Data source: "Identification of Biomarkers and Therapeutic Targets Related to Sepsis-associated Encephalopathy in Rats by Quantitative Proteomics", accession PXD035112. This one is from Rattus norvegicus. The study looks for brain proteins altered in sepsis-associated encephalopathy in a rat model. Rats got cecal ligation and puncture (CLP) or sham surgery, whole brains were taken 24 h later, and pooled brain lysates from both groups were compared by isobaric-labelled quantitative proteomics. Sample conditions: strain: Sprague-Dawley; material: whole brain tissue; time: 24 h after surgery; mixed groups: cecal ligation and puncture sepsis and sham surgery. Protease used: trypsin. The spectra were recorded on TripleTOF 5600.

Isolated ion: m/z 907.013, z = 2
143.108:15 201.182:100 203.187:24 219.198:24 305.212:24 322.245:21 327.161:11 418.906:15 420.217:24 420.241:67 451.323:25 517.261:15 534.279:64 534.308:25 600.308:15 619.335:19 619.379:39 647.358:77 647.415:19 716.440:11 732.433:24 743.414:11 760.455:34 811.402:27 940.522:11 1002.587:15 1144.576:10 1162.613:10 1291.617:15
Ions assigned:
y_1 +K(+304.21)	451.323
b_1 +(+304.21)-D	420.241
b_2 +N	534.279
b_3 +I	647.358
b_4 +L	760.455
b_6 +IE	1002.587
b_7 +C(+57.02)	1162.613
b_2-17	517.261
b_4-17	743.414
b_7-18	1144.576
a_3	619.379
cleaved tag	305.212
Likeliest peptide: (+304.21)-DNILIEC(+57.02)EAK(+304.21)
How sure: 99%
PTMs: an iTRAQ 8-plex tag on the N-terminus, carbamidomethylation on C7 and an iTRAQ 8-plex tag on K10; Elemental formula: C64[13C]14H133N19[15N]2O25S; Monoisotopic mass: 1811.9913 Da; Share of listed intensity explained: 49%; Bonds covered: 7 of 9; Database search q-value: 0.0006; From protein: Neurofascin (Nfasc, P97685); Residues: 57-66; Measured neutral mass: 1812.011 Da; Order not fixed by the main ion series: I5-E6, E8-A9